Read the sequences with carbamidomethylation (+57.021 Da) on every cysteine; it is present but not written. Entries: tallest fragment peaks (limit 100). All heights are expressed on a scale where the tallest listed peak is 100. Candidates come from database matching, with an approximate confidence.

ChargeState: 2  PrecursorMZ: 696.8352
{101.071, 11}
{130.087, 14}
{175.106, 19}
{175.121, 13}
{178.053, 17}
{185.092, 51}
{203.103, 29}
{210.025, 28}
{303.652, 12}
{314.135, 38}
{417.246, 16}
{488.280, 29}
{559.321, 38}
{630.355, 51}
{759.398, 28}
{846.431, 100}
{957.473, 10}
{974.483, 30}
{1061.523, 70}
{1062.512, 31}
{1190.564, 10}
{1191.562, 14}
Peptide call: TTESQSEAAALER, 0.99
Calculated mass: 1391.6529 Da
Precursor error: +2.1 ppm
Protein match: Circadian input-output histidine kinase CikA (RAM_34820, A0A9R0P368)
Protein positions: 2-14
Organism: Amycolatopsis mediterranei
What each peak is:
imm. Q: 101.071
a2: 175.106
y1: 175.121
b2-H2O: 185.092
b2: 203.103
b3-H2O: 314.135
y3: 417.246
y4: 488.280
y5: 559.321
y6: 630.355
y7: 759.398
y8: 846.431
y9-NH3: 957.473
y9: 974.483
y10: 1061.523
y11: 1190.564
y11 13C: 1191.562

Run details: Species sampled: Amycolatopsis mediterranei S699. The sample: material: cells. Protein digestion was performed with trypsin. Analysis was carried out on Q Exactive.